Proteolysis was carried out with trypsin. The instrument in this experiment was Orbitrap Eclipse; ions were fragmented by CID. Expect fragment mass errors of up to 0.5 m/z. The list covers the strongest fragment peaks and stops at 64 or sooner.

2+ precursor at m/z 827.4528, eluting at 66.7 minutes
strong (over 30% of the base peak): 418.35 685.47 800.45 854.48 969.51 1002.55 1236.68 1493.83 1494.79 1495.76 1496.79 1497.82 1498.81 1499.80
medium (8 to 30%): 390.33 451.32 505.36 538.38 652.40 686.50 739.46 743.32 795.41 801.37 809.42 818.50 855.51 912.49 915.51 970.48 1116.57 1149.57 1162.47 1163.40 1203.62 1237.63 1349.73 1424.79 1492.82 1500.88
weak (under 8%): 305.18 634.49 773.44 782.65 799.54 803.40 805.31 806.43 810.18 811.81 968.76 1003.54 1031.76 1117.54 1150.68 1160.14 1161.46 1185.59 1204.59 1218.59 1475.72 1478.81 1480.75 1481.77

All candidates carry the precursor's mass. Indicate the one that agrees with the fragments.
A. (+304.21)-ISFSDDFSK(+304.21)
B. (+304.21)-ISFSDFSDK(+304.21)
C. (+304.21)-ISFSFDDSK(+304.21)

Candidate A. Matches among the b and y ions: 16 for A, 12 for B and 12 for C.

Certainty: very high, 99%
Peak assignments:
390.33: a1
418.35: b1
451.32: y1
505.36: b2
538.38: y2
634.49: b3-H2O
652.40: b3
685.47: y3
686.50: y3 isotope
739.46: b4
800.45: y4
801.37: y4 isotope
818.50: prec-H2O^2
854.48: b5
855.51: b5 isotope
915.51: y5
969.51: b6
970.48: b6 isotope
1002.55: y6
1003.54: y6 isotope
1116.57: b7
1117.54: b7 isotope
1149.57: y7
1150.68: y7 isotope
1185.59: b8-H2O
1203.62: b8
1204.59: b8 isotope
1218.59: y8-H2O
1236.68: y8
1237.63: y8 isotope